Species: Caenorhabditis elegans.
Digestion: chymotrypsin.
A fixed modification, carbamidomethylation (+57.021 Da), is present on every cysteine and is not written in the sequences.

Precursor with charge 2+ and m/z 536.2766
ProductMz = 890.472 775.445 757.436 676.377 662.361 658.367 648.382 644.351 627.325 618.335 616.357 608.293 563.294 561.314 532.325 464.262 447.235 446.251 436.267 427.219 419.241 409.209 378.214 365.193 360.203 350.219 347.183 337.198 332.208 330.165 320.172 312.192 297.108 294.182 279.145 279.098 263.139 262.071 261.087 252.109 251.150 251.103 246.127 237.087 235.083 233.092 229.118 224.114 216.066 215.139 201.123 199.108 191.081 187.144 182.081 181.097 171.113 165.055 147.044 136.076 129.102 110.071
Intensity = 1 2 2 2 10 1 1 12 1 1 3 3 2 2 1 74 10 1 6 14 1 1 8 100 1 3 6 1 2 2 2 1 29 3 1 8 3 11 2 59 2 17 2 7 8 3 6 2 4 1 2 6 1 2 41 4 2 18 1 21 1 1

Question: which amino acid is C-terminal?
Tyrosine, written Y.

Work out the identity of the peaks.
y1 +Y = 182.081, y2 +D = 297.108, y5 +PTI = 608.293, b2 +NH = 252.109, b3 +L = 365.193, b4 +V = 464.262, b5 +P = 561.314, b6 +T = 662.361, b7 +I = 775.445, b8 +D = 890.472, y2-H2O = 279.098, b2-NH3 = 235.083, b3-H2O = 347.183, b4-H2O = 446.251, b4-NH3 = 447.235, b6-H2O = 644.351, b7-H2O = 757.436, a2 = 224.114, a3 = 337.198, a4 = 436.267, internal PT-CO = 171.113, internal PT-H2O = 181.097, internal TI-CO = 187.144, internal PT = 199.108, internal ID-CO = 201.123, internal TI = 215.139, internal ID = 229.118, internal HL = 251.150, internal PTI-H2O = 294.182, internal PTI = 312.192, internal TID = 330.165, internal HLV = 350.219, internal PTID = 427.219, immonium H = 110.071, immonium Y = 136.076

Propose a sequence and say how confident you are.
NHLVPTIDY 99%

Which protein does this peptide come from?
Trifunctional enzyme subunit alpha, mitochondrial (ech-1.2, Q9GYT0), residues 444 to 452; it is shared, with other genes numbering 1.

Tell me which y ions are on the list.
y1, y2 and y5.

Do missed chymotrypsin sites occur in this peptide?
1, on the C-terminal side of L3.

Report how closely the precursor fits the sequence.
Referenced to the computed m/z of 536.2771, the error is -0.9 ppm.